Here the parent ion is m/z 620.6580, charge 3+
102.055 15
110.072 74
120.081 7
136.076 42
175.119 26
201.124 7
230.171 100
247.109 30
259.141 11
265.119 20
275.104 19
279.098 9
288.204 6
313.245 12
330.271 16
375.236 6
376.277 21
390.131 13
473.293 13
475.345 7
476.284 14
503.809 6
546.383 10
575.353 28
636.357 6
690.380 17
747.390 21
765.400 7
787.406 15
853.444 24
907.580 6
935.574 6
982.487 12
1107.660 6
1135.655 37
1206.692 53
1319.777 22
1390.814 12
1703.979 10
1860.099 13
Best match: EYDK[+229.1629]LEYDVTVTR
ID confidence: 99%
Molecular formula: C80[13C]4H131N18[15N]O28 | Precursor mass error: +0.3 ppm | Intensity explained: 49% | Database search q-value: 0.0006 | Species: Homo sapiens | Order taken from the database: E1-K4, V11-T12
Fragment matches: 102.055: a(1) | 136.076: immonium Y | 175.119: y(1) | 230.171: tag ion | 259.141: y(2)-NH3 | 265.119: a(2) | 275.104: b(2)-H2O | 375.236: y(3) | 390.131: b(3)-H2O | 476.284: y(4) | 575.353: y(5) | 636.357: YDK[+229.1629] internal | 690.380: y(6) | 747.390: b(4)-H2O | 765.400: b(4) | 853.444: y(7) | 982.487: y(8)

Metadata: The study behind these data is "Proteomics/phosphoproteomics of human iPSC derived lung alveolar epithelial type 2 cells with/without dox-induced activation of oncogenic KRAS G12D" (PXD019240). The sample was taken from Homo sapiens. Digestion protease: trypsin. Mass spectrometer used: Q Exactive HF-X. Peaks come from MaxQuant's processed lists, in which most multiply charged fragments are given as 1+.